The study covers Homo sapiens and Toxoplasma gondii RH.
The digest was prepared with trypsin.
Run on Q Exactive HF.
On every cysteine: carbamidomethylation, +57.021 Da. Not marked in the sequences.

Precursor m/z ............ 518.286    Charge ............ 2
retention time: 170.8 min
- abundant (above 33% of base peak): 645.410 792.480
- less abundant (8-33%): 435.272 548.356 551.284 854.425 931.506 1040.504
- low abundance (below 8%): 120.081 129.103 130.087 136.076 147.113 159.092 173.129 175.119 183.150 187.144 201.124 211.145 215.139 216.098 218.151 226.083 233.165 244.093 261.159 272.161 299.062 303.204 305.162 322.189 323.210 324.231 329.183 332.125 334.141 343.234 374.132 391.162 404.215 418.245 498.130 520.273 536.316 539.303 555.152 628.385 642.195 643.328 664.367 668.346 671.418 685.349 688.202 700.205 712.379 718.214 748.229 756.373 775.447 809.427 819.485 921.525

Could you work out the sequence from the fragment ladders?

The neutral mass of the precursor (m/z 518.286, 2+) is 1034.557 Da.

y series from the C-terminal end, starting value H2O + H+ (19.018):
y1 175.119: +156.101 = R
y2 322.189: +147.070 = F
y3 435.272: +113.083 = L/I
y4 548.356: +113.084 = L/I
y5 645.410: +97.054 = P
y6 792.480: +147.070 = F
y7 921.525: +129.045 = E
Step from the final y ion to the whole peptide (MH+): 114.04 = N

We read the b series from the N-terminus, starting from a proton (1.007):
b2 244.093: +243.086 = possibly D + Q, or E + N, or G + W
b3 391.162: +147.069 = F

The peptide matched here is NEFPIIFR; its mass is calculated as 1034.555 Da. Note that the steps do not separate L from I.

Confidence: 0.99
Peak identities:
  120.081 imm F
  175.119 y1
  183.150 internal PI-CO
  211.145 internal PI
  216.098 a2
  226.083 b2-H2O
  233.165 internal IF-CO
  244.093 b2
  261.159 internal IF
  305.162 y2-NH3
  322.189 y2
  323.210 y5^2+
  324.231 internal PII
  374.132 b3-NH3
  391.162 b3
  418.245 y3-NH3
  435.272 y3
  548.356 y4
  628.385 y5-NH3
  645.410 y5
  775.447 y6-NH3
  792.480 y6
  921.525 y7